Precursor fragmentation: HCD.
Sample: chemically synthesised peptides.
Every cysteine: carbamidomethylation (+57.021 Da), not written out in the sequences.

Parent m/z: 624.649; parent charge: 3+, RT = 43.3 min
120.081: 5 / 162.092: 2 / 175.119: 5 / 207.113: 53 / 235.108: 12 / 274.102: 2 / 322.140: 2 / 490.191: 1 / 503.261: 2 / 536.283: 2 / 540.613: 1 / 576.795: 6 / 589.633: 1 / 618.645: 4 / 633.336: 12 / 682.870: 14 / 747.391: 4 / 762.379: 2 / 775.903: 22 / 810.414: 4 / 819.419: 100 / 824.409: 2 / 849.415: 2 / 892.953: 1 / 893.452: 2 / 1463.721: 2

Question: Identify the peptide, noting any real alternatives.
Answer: SFSGEVLFRSPEFVDR
Reliability: very strong, 99%

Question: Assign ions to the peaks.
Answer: 120.081 F immonium, 175.119 y1, 207.113 a2, 235.108 b2, 274.102 internal SGE, 322.140 b3, 490.191 b5-H2O, 503.261 y8++, 536.283 y4, 576.795 y9++, 618.645 p-H2O+++, 633.336 y10++, 682.870 y11++, 747.391 y12++, 762.379 y6, 775.903 y13++, 810.414 y14-H2O++, 819.419 y14++, 849.415 y7, 892.953 y15++, 893.452 y15++ 13C

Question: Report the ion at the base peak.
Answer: The ion at m/z 819.419 is y14++, corresponding to the last 14 residues (SGEVLFRSPEFVDR), charge 2+.

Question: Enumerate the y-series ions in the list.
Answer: y1, y4, y6, y7, y8, y9, y10, y11, y12, y13, y14 and y15.